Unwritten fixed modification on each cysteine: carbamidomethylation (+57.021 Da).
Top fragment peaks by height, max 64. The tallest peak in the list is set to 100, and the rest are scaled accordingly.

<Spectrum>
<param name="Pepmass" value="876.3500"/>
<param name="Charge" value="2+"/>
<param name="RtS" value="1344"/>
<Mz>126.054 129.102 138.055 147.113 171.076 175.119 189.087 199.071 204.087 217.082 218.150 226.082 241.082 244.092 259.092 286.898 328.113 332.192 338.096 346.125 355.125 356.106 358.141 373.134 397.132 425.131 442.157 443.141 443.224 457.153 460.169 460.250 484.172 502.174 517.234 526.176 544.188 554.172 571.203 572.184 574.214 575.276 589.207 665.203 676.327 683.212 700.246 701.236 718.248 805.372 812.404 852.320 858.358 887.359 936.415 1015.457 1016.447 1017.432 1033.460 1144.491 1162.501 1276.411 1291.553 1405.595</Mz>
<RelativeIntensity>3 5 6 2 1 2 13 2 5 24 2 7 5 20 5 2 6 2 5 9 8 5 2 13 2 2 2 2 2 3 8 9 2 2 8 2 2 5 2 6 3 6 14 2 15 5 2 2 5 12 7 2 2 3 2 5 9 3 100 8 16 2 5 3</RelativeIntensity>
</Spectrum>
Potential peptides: {"SEENEEPMETDQNAK picked at isotope +1": "probable"}
PTMs: none; Bond coverage: 13 of 14; Protein: Heat shock 70 kDa protein 4 (HSPA4, P34932); Taxon: Homo sapiens; Neutral mass: 1750.685 Da (M+1 peak); Order taken from the database: S1-E2
Peak labels: 147.113 y1, 218.150 y2, 332.192 y3, 460.250 y4, 575.276 y5, 676.327 y6, 805.372 y7, 936.415 y8, 1033.460 y9, 517.234 y9 2+, 1162.501 y10, 1291.553 y11, 1405.595 y12, 217.082 b2, 346.125 b3, 460.169 b4, 589.207 b5, 718.248 b6, 129.102 y1-H2O, 443.224 y4-NH3, 1015.457 y9-H2O, 1016.447 y9-NH3, 1144.491 y10-H2O, 199.071 b2-H2O, 328.113 b3-H2O, 442.157 b4-H2O, 443.141 b4-NH3, 571.203 b5-H2O, 572.184 b5-NH3, 700.246 b6-H2O, 701.236 b6-NH3, 189.087 a2, 226.082 int. EN-H2O, 241.082 int. EE-H2O, 244.092 int. EN, 259.092 int. EE, 355.125 int. EEN-H2O, 358.141 int. EPM, 373.134 int. EEN, 502.174 int. EENE, 574.214 int. PMETD

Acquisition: Sample from Homo sapiens. Sample conditions: material: cultured cells; medium: RPMI 1640 with 10% fetal calf serum. Cleavage enzyme: trypsin. Fragmented by HCD.